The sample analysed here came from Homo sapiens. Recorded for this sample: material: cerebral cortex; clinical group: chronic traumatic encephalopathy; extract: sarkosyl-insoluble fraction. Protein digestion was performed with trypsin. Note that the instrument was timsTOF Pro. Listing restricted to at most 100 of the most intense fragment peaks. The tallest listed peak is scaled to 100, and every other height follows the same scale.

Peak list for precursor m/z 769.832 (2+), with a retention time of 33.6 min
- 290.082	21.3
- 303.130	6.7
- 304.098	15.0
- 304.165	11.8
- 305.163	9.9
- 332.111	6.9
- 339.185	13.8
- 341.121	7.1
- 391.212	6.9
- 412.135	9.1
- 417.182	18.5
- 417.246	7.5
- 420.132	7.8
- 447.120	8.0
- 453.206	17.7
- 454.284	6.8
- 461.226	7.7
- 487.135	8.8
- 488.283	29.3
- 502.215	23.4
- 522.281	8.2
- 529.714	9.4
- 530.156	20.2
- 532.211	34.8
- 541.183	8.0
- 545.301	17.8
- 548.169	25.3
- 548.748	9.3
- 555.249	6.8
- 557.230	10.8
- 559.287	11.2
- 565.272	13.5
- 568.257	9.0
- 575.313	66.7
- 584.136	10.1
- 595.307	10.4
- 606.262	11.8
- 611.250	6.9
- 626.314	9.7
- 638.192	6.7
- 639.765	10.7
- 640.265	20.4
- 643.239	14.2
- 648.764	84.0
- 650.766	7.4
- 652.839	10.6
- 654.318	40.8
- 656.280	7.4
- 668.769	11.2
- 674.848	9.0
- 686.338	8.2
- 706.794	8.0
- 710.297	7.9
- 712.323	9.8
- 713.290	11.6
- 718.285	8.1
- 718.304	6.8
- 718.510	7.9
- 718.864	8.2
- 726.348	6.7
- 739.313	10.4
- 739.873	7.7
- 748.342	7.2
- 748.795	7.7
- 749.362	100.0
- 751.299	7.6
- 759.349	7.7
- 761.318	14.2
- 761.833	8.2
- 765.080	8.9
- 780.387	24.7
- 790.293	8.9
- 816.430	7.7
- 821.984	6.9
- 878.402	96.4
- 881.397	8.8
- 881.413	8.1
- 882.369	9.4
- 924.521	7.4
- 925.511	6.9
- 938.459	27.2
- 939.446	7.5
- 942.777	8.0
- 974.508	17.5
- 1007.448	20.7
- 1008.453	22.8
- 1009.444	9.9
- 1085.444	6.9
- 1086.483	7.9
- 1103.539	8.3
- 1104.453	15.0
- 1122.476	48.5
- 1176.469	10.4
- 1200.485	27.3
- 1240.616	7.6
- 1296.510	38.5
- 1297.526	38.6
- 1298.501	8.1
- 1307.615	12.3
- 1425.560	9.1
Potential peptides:
1. LEC(pam)DEEC(pam)SALER, high, 99%
Modified residues: propionamide on C3 and propionamide on C7 | Theoretical neutral mass: 1537.6389 Da | Share of listed intensity explained: 46% | Taxon: Homo sapiens | Precursor neutral mass: 1537.649 Da
Peak identities:
m/z 290.08: int. C(pam)D
m/z 304.10: int. EC(pam)
m/z 304.17: y2
m/z 417.18: b3
m/z 417.25: y3
m/z 488.28: y4
m/z 532.21: b4
m/z 548.17: int. EC(pam)DE
m/z 575.31: y5
m/z 639.77: y10-H2O^2+
m/z 643.24: b5-H2O
m/z 648.76: y10^2+
m/z 713.29: y11^2+
m/z 749.36: y6
m/z 761.32: precursor-NH3^2+
m/z 790.29: b6
m/z 878.40: y7
m/z 1007.45: y8
m/z 1008.45: y8 iso1
m/z 1104.45: y9-H2O
m/z 1122.48: y9
m/z 1296.51: y10
m/z 1425.56: y11